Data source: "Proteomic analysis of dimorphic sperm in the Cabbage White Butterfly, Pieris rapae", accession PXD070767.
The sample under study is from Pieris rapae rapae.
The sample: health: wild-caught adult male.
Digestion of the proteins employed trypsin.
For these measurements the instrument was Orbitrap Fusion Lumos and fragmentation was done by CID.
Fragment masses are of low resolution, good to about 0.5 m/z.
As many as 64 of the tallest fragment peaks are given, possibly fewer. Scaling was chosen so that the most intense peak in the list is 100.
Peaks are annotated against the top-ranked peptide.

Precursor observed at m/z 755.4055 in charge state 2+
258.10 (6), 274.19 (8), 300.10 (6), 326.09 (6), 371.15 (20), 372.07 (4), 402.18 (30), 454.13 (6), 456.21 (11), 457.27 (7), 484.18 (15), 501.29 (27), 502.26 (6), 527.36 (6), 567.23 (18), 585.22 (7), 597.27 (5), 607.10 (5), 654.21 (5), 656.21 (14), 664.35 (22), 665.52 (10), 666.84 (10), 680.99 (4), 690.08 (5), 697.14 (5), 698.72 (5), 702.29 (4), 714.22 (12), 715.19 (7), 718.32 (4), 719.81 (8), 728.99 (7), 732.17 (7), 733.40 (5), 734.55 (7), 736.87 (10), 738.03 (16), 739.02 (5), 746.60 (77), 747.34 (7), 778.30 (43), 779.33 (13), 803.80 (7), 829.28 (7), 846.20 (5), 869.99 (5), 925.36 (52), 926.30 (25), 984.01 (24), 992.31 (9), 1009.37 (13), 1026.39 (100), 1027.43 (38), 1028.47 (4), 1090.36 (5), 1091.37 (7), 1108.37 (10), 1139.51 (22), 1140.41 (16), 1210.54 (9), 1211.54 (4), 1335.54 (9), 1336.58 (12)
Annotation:
y2: 274.19
b3: 300.10
b4: 371.15
b4 isotope: 372.07
y3: 402.18
a5: 456.21
b5: 484.18
y4: 501.29
y4 isotope: 502.26
b6-H2O: 567.23
b6: 585.22
y5: 664.35
y5 isotope: 665.52
y12 2+: 698.72
b7-H2O: 714.22
b7-H2O isotope: 715.19
b7: 732.17
p-H2O 2+: 746.60
y6: 778.30
y6 isotope: 779.33
b8-NH3: 829.28
b8: 846.20
y7: 925.36
y7 isotope: 926.30
b9-NH3: 992.31
b9: 1009.37
y8: 1026.39
y8 isotope: 1027.43
b10-H2O: 1090.36
b10-NH3: 1091.37
b10: 1108.37
y9: 1139.51
y9 isotope: 1140.41
y10: 1210.54
y10 isotope: 1211.54
b12: 1335.54
Assignment: IGEALTFNYVQVR
Conf.: 99%
Modified residues: none | Elemental formula: C69H108N18O20 | Bond coverage: 11 of 12 | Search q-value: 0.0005 | Residues whose order the peaks leave open: G2-E3